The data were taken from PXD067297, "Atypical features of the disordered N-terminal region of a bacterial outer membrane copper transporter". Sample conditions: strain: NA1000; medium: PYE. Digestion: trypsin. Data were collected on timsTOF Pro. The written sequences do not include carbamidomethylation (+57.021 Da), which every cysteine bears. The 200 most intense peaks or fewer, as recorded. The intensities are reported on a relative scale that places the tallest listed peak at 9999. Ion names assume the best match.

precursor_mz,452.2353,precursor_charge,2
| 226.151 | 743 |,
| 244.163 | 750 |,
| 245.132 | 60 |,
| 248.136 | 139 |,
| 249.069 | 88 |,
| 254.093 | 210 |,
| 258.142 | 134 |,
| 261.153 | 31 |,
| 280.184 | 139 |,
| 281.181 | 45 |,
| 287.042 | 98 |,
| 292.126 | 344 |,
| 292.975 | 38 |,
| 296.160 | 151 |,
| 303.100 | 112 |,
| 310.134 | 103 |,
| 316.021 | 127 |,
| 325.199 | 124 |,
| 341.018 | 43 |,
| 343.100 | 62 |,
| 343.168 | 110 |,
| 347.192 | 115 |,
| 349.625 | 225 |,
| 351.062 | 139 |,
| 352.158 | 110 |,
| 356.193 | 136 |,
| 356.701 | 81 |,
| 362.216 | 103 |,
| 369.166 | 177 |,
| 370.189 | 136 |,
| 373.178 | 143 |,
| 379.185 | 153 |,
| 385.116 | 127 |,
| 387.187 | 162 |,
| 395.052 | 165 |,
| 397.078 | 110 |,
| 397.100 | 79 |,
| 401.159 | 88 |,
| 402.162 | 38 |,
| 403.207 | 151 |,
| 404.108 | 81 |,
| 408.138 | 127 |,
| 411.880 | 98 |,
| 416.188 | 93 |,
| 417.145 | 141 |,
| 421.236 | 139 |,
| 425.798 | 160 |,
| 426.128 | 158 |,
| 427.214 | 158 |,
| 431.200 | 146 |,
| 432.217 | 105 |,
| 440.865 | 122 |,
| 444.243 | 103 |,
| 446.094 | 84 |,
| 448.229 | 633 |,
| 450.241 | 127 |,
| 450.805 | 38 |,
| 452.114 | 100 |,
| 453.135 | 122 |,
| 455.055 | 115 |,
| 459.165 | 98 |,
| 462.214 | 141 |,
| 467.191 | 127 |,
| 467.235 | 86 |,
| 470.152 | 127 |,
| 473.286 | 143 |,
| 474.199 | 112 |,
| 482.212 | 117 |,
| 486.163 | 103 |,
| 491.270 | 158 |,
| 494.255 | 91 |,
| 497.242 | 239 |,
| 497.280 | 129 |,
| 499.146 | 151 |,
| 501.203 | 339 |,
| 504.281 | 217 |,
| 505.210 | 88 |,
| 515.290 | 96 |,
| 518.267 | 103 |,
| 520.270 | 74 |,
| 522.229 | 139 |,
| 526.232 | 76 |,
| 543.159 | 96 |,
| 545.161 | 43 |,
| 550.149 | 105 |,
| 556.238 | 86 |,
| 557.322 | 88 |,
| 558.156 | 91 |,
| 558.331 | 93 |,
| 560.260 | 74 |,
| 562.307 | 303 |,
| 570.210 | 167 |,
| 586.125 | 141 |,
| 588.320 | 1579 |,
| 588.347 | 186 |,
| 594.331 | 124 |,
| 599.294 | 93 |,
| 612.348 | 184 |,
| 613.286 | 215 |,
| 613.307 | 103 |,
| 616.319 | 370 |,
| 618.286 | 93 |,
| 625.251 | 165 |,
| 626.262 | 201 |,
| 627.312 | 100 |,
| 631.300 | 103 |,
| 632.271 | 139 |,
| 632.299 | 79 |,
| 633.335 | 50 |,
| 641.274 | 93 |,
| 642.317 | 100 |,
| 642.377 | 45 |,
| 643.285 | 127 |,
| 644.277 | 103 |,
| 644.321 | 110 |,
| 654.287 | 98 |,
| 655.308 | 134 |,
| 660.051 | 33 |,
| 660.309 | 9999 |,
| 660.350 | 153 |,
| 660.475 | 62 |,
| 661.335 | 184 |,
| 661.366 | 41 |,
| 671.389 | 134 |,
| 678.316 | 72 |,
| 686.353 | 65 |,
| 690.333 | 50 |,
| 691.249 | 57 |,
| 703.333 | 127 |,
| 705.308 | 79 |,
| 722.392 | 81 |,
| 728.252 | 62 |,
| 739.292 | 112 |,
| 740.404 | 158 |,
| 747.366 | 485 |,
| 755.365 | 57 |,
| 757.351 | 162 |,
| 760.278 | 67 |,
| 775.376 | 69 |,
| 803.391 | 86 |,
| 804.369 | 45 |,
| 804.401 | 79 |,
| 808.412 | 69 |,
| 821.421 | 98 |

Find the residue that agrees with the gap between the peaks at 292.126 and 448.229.
They sit 156.103 apart, and that matches arginine (R) (residue mass 156.101).

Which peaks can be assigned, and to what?
y2 = 244.163, b2 = 292.126, b6²⁺ = 379.185, b3-NH3 = 431.200, b3 = 448.229, int QRPD = 497.242, y5-H2O = 594.331, y5 = 612.348, b5-NH3 = 643.285, b5 = 660.309, y6-H2O = 722.392, y6 = 740.404, b6 = 757.351

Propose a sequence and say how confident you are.
YQRPDPK
Confidence: very likely
Not ruled out: none found

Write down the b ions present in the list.
b2, b3, b5 and b6.

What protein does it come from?
Branched-chain-amino-acid aminotransferase (ilvE, A0A0H3CB77), residues 146 to 152.

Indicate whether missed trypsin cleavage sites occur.
Zero.

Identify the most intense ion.
m/z 660.309: b5, the first 5 residues (YQRPD), charge 1+.